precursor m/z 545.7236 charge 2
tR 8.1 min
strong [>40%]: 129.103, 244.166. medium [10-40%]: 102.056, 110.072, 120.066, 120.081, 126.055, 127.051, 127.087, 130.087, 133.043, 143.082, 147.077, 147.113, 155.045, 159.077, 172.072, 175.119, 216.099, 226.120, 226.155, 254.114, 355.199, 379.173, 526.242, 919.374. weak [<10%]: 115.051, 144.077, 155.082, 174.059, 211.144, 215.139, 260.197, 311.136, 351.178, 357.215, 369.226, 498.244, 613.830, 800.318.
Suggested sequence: GNPGSHFC[Carbamidomethyl]GGT, 0.60
Observed mass: 1089.433 Da
Annotation:
102.056 y1-18
110.072 imm H
120.066 y1
120.081 imm F
133.043 imm C(cam)
144.077 a2
155.045 b2-17
159.077 y2-18
172.072 b2
216.099 y3-18
379.173 int. PGSH
526.242 int. PGSHF
919.374 y9

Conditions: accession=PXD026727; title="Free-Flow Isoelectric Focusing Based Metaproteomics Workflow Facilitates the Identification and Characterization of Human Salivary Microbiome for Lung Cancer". Proteins were digested with trypsin. The instrument in this experiment was Q Exactive Plus; ions were fragmented by HCD.